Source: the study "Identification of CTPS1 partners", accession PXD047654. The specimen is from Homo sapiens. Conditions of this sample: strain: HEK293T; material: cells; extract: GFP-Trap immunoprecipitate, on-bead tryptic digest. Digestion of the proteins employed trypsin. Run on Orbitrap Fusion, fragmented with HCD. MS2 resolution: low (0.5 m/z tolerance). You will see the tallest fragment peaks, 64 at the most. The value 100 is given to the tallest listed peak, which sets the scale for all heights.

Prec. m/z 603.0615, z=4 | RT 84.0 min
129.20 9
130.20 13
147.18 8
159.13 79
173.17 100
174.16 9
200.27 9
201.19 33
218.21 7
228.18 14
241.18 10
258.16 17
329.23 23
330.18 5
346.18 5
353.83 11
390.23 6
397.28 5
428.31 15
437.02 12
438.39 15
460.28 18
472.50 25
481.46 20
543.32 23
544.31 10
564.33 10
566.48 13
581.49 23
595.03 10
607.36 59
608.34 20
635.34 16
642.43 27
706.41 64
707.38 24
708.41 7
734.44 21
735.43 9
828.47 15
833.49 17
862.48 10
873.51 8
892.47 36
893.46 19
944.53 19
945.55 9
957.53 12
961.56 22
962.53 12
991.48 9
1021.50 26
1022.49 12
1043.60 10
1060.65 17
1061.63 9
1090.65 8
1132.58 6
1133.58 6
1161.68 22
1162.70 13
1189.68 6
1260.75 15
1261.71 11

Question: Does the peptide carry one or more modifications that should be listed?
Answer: Yes, namely oxidation on M17.

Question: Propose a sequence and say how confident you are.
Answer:
1) TVQVVPHITDAVQEWVM(ox)NQAK (secure, 99%)

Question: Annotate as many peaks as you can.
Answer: 129.20 y1-H2O | 147.18 y1 | 159.13 imm. W | 173.17 a2 | 200.27 y2-H2O | 201.19 b2 | 218.21 y2 | 329.23 b3 | 346.18 y3 | 353.83 y6^2 | 428.31 b4 | 460.28 y4 | 581.49 b11^2 | 607.36 y5 | 608.34 y5 iso1 | 706.41 y6 | 707.38 y6 iso1 | 892.47 y7 | 957.53 b9-H2O | 991.48 y17^2 | 1021.50 y8 | 1022.49 y8 iso1 | 1090.65 b10 | 1161.68 b11 | 1162.70 b11 iso1 | 1260.75 b12 | 1261.71 b12 iso1

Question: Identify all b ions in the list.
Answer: b2, b3, b4, b10, b11 and b12.

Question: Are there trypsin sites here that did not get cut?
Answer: No.

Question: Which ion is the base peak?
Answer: m/z 173.17 represents a2, namely the first 2 residues (TV), charge 1+, minus CO.

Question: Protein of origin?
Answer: CTP synthase 2 (CTPS2, Q9NRF8), residues 110 to 130.